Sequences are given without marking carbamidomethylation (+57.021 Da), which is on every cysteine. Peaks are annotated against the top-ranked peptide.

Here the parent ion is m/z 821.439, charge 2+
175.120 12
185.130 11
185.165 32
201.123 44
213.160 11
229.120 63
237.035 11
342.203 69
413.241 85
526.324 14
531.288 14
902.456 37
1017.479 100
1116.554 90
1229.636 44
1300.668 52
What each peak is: 175.120 -> y1+, 531.288 -> y5+, 902.456 -> y8+, 1017.479 -> y9+, 1116.554 -> y10+, 1229.636 -> y11+, 1300.668 -> y12+, 229.120 -> b2+, 342.203 -> b3+, 413.241 -> b4+, 526.324 -> b5+, 201.123 -> a2+, 185.130 -> int LA, 185.165 -> int LV-CO, 213.160 -> int LV
Sequences that fit:
  DLLALVDIEEGELGR, probability 0.99
PTMs: none; Calculated mass: 1640.8621 Da; Matched intensity: 98%; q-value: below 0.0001; Residues the ladder does not order: D1-L2, I8-E10, G11-G14

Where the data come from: Biological source: Microbacterium sp. Conditions of this sample: strain: Viu2A. Proteolysis was carried out with trypsin. Mass spectrometer: Q Exactive HF.